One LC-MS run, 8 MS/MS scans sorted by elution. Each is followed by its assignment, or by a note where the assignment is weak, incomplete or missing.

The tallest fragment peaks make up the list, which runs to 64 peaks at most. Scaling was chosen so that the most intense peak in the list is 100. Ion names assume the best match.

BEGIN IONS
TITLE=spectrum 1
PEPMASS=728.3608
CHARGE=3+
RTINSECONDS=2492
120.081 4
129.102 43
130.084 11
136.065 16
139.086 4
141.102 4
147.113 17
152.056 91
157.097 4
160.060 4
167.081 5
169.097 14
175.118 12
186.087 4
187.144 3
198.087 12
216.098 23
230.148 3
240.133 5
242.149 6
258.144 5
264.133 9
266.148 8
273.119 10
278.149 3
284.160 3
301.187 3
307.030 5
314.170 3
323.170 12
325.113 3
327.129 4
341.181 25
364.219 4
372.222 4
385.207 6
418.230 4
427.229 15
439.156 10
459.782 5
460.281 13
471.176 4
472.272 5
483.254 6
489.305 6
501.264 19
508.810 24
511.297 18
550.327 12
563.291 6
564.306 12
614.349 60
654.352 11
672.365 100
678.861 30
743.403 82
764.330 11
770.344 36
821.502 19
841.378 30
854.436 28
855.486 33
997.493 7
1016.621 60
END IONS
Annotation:
- 147.11: y1 +K
- 489.31: y4 +QTL
- 770.34: y7 +GGS(+79.97)
- 841.38: y8 +A
- 230.15: b2 +KT
- 301.19: b3 +A
- 372.22: b4 +A
- 501.26: b5 +E
- 614.35: b6 +L
- 364.22: b7(2+) +L
- 855.49: b8 +Q
- 564.31: b11(2+) +SQG
- 129.10: y1-18
- 130.08: y1-17
- 472.27: y4-17
- 672.37: y7-98
- 743.40: y8-98
- 284.16: b3-17
- 483.25: b5-18
- 186.09: int(QG)
- 198.09: int(QS-18)
- 216.10: int(QS)
- 242.15: int(LQ)
- 273.12: int(SQG)
- 314.17: int(AEL)
- 385.21: int(AAEL)
Best candidate: KTAAELLQSQGSQAGGS(+79.97)QTLK
Conf.: near certain, 98%
Mods: phosphorylation on S17 | Theoretical neutral mass: 2182.0631 Da | Cleavages seen: 12 of 20 | Species: Homo sapiens

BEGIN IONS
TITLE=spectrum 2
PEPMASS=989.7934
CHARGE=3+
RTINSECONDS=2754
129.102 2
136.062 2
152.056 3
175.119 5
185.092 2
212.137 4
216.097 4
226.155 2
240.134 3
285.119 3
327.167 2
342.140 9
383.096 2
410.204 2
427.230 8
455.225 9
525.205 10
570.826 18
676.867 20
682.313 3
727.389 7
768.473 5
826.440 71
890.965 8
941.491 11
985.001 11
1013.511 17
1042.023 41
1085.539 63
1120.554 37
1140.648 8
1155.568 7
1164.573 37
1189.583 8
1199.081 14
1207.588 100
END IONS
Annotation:
- 175.12: y1 +R
- 768.47: y7
- 1140.65: y10 +SER
- 570.83: y10(2+)
- 676.87: y12(2+) +PD
- 727.39: y13(2+) +T
- 826.44: y15(2+) +PT
- 890.97: y16(2+) +E
- 941.49: y17(2+) +T
- 985.00: y18(2+) +S
- 1013.51: y19(2+) +G
- 1042.02: y20(2+) +G
- 1085.54: y21(2+) +S
- 1164.57: y23(2+) +SA
- 216.10: b2 +TN
- 1155.57: y23-18(2+)
- 1199.08: y24-98(2+)
- 285.12: b3-18
- 342.14: b4-18
- 455.23: b5-18
- 682.31: int(PDSERP)
Best candidate: TNSGIS(+79.97)SASGGSTEPTTPDSERPAQALLR
Conf.: toss-up, 40%
Lower-ranked matches: TNS(+79.97)GISSASGGSTEPTTPDSERPAQALLR (long shot, 30%); TNSGISS(+79.97)ASGGSTEPTTPDSERPAQALLR (long shot, 25%)
The doubt is over which residue is modified.
Species: Homo sapiens

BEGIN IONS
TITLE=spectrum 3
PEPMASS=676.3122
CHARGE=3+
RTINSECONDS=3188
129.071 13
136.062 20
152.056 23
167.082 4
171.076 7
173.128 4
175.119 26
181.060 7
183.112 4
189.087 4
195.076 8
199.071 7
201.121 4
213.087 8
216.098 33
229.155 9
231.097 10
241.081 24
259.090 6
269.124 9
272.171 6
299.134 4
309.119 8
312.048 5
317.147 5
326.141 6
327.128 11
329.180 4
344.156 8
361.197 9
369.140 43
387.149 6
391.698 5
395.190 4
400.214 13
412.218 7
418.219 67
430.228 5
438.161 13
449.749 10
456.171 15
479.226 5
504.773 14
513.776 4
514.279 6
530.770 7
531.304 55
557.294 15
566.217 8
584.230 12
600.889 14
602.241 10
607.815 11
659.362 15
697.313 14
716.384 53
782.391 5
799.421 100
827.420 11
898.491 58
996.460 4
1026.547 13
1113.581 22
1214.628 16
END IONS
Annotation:
- 175.12: y1 +R
- 361.20: y2 +W
- 418.22: y3 +G
- 531.30: y4 +I
- 659.36: y5 +Q
- 716.38: y6 +G
- 996.46: y8 +VT(+79.97)
- 259.09: b2 +EE
- 387.15: b3 +Q
- 602.24: b5 +SQ
- 514.28: y4-17
- 799.42: y7-98
- 400.21: y7-98(2+)
- 898.49: y8-98
- 449.75: y8-98(2+)
- 1026.55: y9-98
- 513.78: y9-98(2+)
- 1113.58: y10-98
- 557.29: y10-98(2+)
- 1214.63: y11-98
- 607.82: y11-98(2+)
- 241.08: b2-18
- 369.14: b3-18
- 456.17: b4-18
- 584.23: b5-18
- 697.31: b6-18
- 231.10: a2
- 171.08: int(TS-18)
- 189.09: int(TS)
- 216.10: int(QS)
- 299.13: int(TSQ-18)
- 317.15: int(TSQ)
- 329.18: int(SQI)
- 344.16: int(QSQ)
- 430.23: int(SQIT)
Best candidate: EEQSQITSQVT(+79.97)GQIGWR
Conf.: near certain, 99%
Mods: phosphorylation on T11 | Theoretical neutral mass: 2025.9157 Da | Cleavages seen: 10 of 16 | Species: Homo sapiens

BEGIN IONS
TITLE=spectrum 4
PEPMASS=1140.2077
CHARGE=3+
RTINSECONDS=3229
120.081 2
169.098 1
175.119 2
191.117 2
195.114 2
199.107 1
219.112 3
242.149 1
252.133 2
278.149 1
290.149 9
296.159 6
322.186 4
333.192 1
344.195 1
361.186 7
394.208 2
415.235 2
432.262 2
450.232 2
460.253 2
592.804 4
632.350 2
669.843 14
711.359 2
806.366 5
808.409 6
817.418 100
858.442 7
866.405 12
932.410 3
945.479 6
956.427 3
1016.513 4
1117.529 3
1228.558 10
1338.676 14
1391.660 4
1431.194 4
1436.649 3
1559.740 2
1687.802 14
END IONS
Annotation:
- 175.12: y1 +R
- 322.19: y2 +F
- 956.43: y7
- 1436.65: y13
- 866.41: y16(2+) +PPT
- 219.11: b2 +AF
- 290.15: b3 +A
- 361.19: b4 +A
- 460.25: b5 +V
- 1391.66: b14
- 1559.74: b16 +PA
- 1687.80: b17 +Q
- 632.35: y5-98
- 858.44: y7-98
- 945.48: y8-98
- 1016.51: y9-98
- 592.80: y11-98(2+)
- 1338.68: y13-98
- 669.84: y13-98(2+)
- 817.42: y16-98(2+)
- 1431.19: y28-98(2+)
- 191.12: a2
- 333.19: a4
- 432.26: a5
- 169.10: int(AP)
- 195.11: int(PP)
- 199.11: int(PT)
- 242.15: int(QL)
- 252.13: int(PGP)
- 278.15: int(PPT-18)
- 296.16: int(PPT)
- 394.21: int(PAQP)
- 450.23: int(PPTPG)
- 120.08: imm. F
Best candidate: AFAAVPTSHPPEDAPAQPPTPGPAASPEQLS(+79.97)FR
Conf.: very likely, 95%
Mods: phosphorylation on S31 | Theoretical neutral mass: 3417.6031 Da | Cleavages seen: 11 of 32 | Species: Homo sapiens

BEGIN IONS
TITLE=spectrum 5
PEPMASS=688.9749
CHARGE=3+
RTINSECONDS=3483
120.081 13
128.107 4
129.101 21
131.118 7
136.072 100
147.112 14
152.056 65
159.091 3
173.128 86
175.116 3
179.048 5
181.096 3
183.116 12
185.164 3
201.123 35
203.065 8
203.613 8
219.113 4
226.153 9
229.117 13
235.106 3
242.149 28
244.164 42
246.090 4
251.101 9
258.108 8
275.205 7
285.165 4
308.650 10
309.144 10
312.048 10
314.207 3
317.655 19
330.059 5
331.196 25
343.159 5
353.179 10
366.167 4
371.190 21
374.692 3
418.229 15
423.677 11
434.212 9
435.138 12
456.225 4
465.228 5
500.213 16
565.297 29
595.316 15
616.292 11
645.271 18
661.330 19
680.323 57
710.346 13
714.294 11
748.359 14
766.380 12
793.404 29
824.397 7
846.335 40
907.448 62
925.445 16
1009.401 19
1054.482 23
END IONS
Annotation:
- 147.11: y1 +K
- 244.16: y2 +P
- 331.20: y3 +S
- 418.23: y4 +S
- 565.30: y5 +F
- 680.32: y6 +D
- 793.40: y7 +L
- 907.45: y8 +N
- 285.17: b2 +QR
- 129.10: y1-18
- 226.15: y2-18
- 435.14: b3-17
- 645.27: b5-17
- 366.17: b6-18(2+)
- 766.38: b7-98
- 423.68: b7-18(2+)
- 1009.40: b8-18
- 465.23: b8-98(2+)
- 343.16: int(NLD)
- 120.08: imm. F
Best candidate: QRS(+79.97)PLSDYMNLDFSSPK
Conf.: very likely, 95%
Mods: phosphorylation on S3 | Theoretical neutral mass: 2063.9024 Da | Cleavages seen: 9 of 16 | Species: Homo sapiens

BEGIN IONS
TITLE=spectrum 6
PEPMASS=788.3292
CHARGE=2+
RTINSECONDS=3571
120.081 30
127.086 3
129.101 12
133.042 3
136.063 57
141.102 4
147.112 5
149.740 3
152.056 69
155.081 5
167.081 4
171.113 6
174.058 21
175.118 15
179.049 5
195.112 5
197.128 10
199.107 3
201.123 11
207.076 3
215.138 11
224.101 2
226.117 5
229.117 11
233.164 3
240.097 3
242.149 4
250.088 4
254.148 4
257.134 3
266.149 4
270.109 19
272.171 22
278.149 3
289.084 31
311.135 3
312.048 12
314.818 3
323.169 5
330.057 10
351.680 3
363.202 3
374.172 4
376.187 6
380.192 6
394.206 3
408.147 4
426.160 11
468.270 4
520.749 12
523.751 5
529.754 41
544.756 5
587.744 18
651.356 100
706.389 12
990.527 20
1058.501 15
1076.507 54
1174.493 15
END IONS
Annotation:
- 175.12: y1 +R
- 272.17: y2 +P
- 651.36: y6
- 1174.49: y11
- 587.74: y11(2+)
- 174.06: b1 +(+42.01)-M
- 289.08: b2 +D
- 1076.51: y11-98
- 374.17: a3
- 270.11: int(PGD)
- 380.19: int(PPGQ)
Best candidate: (+42.01)-MDLPGDSS(+79.97)PPGQPR
Conf.: likely, 70%
Lower-ranked matches: (+42.01)-MDLPGDS(+79.97)SPPGQPR (long shot, 20%)
The doubt is over which residue is modified.
Species: Homo sapiens

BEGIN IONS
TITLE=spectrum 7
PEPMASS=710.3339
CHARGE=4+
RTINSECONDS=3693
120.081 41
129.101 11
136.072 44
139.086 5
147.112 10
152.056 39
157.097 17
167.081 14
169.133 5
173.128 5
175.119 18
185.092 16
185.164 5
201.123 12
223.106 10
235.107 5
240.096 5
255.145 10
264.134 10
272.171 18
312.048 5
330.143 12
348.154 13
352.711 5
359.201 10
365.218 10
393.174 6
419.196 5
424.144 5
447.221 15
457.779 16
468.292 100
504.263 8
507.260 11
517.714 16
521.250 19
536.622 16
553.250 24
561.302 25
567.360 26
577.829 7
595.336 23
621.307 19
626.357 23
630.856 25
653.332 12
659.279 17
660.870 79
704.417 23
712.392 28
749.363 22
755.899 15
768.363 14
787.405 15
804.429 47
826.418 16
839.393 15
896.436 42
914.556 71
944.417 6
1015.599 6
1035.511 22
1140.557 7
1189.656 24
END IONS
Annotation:
- 175.12: y1 +R
- 272.17: y2 +P
- 468.29: y4 +PV
- 567.36: y5 +V
- 704.42: y6 +H
- 352.71: y6(2+)
- 914.56: y8 +PL
- 457.78: y8(2+)
- 1015.60: y9 +T
- 1189.66: y11 +SS
- 595.34: y11(2+)
- 630.86: y12(2+) +A
- 712.39: y13(2+) +Y
- 755.90: y14(2+) +S
- 504.26: y14(3+)
- 804.43: y15(2+) +P
- 536.62: y15(3+)
- 201.12: b2 +IS
- 255.15: y2-17
- 447.22: b4-98
- 173.13: a2
- 157.10: int(PS-28)
- 167.08: int(PS-18)
- 185.09: int(PS)
- 235.11: int(YA)
- 330.14: int(PSY-18)
- 348.15: int(PSY)
Best candidate: ISYT(+79.97)PPES(+79.97)PVPSYASSTPLHVPVPR
Conf.: very likely, 95%
Mods: phosphorylation on T4 and phosphorylation on S8 | Theoretical neutral mass: 2837.3078 Da | Cleavages seen: 13 of 24 | Species: Homo sapiens

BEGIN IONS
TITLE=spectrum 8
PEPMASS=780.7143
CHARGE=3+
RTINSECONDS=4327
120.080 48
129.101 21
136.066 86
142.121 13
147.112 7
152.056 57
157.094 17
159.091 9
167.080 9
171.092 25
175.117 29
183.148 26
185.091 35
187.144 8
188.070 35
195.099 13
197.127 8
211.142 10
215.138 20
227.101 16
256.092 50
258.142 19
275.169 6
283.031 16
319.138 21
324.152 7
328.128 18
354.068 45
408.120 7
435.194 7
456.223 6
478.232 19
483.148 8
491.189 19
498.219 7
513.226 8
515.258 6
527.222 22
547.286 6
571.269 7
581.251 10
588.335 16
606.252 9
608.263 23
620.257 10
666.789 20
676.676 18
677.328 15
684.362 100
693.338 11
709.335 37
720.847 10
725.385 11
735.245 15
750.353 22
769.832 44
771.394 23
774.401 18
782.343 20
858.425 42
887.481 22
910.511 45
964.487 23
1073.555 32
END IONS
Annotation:
- 147.11: y1 +K
- 275.17: y2 +Q
- 588.34: y5 +LAE
- 774.40: y7 +AD
- 887.48: y8 +L
- 1073.56: y9 +W
- 709.34: y18(3+)
- 215.14: b2 +LT
- 129.10: y1-18
- 258.14: y2-17
- 197.13: b2-18
- 187.14: a2
- 159.09: imm. W
Best candidate: LTPPESQS(+79.97)PLHWLADLAEQK
Conf.: likely, 75%
Lower-ranked matches: LTPPES(+79.97)QSPLHWLADLAEQK (long shot, 10%)
The doubt is over which residue is modified.
Species: Homo sapiens

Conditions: The sample was prepared from Homo sapiens. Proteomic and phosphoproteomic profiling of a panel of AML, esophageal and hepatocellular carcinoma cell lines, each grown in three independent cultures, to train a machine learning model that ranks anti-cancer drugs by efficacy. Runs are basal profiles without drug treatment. Sample details: material: cancer cell line. Protein cleavage by trypsin. The mass spectrometer used for acquisition was Q Exactive Plus.